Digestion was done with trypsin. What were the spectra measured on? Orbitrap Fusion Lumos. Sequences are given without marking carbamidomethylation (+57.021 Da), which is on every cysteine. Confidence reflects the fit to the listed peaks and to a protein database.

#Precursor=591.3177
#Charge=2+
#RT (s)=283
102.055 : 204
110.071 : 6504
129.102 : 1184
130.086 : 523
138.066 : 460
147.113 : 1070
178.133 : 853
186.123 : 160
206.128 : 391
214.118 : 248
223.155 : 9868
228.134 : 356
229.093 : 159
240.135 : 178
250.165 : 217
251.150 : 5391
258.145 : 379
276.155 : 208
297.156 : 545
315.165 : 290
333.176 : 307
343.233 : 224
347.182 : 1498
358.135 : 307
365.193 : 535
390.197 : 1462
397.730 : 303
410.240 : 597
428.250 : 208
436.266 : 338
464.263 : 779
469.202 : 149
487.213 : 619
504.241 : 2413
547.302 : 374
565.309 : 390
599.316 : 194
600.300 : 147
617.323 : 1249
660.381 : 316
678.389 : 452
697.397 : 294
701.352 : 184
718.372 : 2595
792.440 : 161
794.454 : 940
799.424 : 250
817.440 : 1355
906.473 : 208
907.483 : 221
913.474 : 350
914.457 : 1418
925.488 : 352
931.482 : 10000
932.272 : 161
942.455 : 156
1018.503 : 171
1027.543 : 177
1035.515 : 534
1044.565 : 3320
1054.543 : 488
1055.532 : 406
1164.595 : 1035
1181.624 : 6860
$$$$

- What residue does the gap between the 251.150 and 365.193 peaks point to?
  The gap is 114.043, which matches asparagine (N), residue mass 114.043.

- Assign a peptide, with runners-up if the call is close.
  HINVTINGGEK
Probability correct: 99%

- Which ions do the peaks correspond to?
  931.482 y9, 223.155 a2, 1181.624 prec, 110.071 H immonium, 251.150 b2, 1044.565 y10, 718.372 y7, 504.241 y5, 347.182 b3-H2O, 390.197 y4, 914.457 y9-NH3, 817.440 y8, 617.323 y6, 129.102 y1-H2O, 147.113 y1, 464.263 b4, 487.213 y5-NH3, 365.193 b3, 1035.515 b10, 130.086 y1-NH3, 678.389 b6, 565.309 b5, 258.145 y2-H2O, 547.302 b5-H2O, 228.134 internal IN, 913.474 y9-H2O, 436.266 a4, 660.381 b6-H2O, 358.135 internal NGGE, 333.176 y3, 315.165 y3-H2O, 799.424 y8-H2O, 214.118 internal NV, 907.483 b9 M+1, 906.473 b9, 276.155 y2, 428.250 internal INVT, 102.055 E immonium, 599.316 y6-H2O, 701.352 y7-NH3, 1027.543 y10-NH3, 1018.503 b10-NH3, 792.440 b7, 186.123 internal NV-CO, 229.093 internal NGG, 600.300 y6-NH3

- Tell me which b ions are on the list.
  b2, b3, b4, b5, b6, b7, b9 and b10.